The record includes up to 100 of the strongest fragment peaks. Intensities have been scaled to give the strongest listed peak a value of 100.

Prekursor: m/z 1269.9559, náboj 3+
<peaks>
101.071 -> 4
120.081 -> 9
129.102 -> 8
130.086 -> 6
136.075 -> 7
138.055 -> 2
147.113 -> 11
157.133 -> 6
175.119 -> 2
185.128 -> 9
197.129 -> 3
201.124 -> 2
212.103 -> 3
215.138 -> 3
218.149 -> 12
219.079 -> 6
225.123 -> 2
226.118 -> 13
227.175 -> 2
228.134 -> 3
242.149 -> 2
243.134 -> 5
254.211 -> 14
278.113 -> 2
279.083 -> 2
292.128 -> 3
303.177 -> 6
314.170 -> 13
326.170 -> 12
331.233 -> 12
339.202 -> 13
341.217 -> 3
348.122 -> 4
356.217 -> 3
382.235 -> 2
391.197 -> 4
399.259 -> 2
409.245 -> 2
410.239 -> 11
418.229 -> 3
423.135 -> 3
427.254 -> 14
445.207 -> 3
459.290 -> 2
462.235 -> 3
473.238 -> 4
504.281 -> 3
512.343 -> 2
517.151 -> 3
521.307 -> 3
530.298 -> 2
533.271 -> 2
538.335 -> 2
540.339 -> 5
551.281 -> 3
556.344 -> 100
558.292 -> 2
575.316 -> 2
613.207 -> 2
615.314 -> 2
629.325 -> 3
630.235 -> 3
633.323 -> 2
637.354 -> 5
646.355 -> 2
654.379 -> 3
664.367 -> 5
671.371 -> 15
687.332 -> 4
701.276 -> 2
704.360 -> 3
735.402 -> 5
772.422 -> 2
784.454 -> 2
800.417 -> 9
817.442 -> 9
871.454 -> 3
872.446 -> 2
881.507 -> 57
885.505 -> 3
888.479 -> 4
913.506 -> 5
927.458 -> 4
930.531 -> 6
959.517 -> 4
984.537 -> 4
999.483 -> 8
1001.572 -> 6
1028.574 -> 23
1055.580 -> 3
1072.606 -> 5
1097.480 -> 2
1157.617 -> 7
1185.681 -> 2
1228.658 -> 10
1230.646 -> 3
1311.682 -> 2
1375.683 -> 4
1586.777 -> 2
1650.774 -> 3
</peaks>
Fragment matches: [(147.113, "y1 +K"), (218.149, "y2 +A"), (331.233, "y3 +L"), (459.290, "y4 +Q"), (556.344, "y5 +P"), (671.371, "y6 +D"), (784.454, "y7 +L"), (881.507, "y8 +P"), (1028.574, "y9 +F"), (1157.617, "y10 +E"), (1228.658, "y11 +A"), (1375.683, "y12 +M(+15.99)"), (1650.774, "y15 +GSM"), (185.128, "b2 +AL"), (314.170, "b3 +E"), (427.254, "b4 +L"), (540.339, "b5 +L"), (654.379, "b6 +N"), (817.442, "b7 +Y"), (930.531, "b8 +L"), (1001.572, "b9 +A"), (1072.606, "b10 +A"), (1185.681, "b11 +L"), (129.102, "y1-H2O"), (130.086, "y1-NH3"), (201.124, "y2-NH3"), (1586.777, "y15-CH4SO"), (409.245, "b4-H2O"), (637.354, "b6-NH3"), (800.417, "b7-NH3"), (913.506, "b8-NH3"), (984.537, "b9-NH3"), (1055.580, "b10-NH3"), (157.133, "a2"), (399.259, "a4"), (512.343, "a5"), (197.129, "LT-H2O internal"), (215.138, "LT internal"), (219.079, "SM internal"), (225.123, "LE-H2O internal"), (226.118, "PQ internal"), (227.175, "LL internal"), (228.134, "LN internal"), (242.149, "QL internal"), (243.134, "LE internal"), (278.113, "NY internal"), (279.083, "MM(+15.99) internal"), (326.170, "PLD internal"), (339.202, "PQL internal"), (341.217, "LLN internal"), (348.122, "M(+15.99)AE internal"), (356.217, "LEL internal"), (391.197, "LNY internal"), (410.239, "PQLA internal"), (423.135, "GSMM(+15.99) internal"), (445.207, "AEFP internal"), (462.235, "NYLA internal"), (473.238, "FPLD internal"), (504.281, "LLNY internal"), (551.281, "PLDPQ internal"), (664.367, "PLDPQL internal"), (101.071, "Imm-Q"), (120.081, "Imm-F"), (136.075, "Imm-Y")]
Sequence: ALELLNYLAALNDDGDLTELGSMM(+15.99)AEFPLDPQLAK
Confidence: 90%
Competing matches: ALELLNYLAALNDDGDLTELGSM(+15.99)MAEFPLDPQLAK - 10%
The doubt is over which residue is modified.
Mods: oxidation on M24
Calculated mass: 3806.8634 Da
Explained intensity: 82%
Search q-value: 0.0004

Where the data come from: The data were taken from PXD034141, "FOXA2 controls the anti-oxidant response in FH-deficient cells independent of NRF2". Material from Mus musculus was analysed. Experimental condition: strain: Fh1fl/fl cell line; material: cells; genotype: wild type (Fh1 floxed); time: 48 hours culture; extract: RIME immunoprecipitation, on-bead tryptic digest. For digestion, trypsin was used. MS/MS on Q Exactive HF, fragmentation by HCD.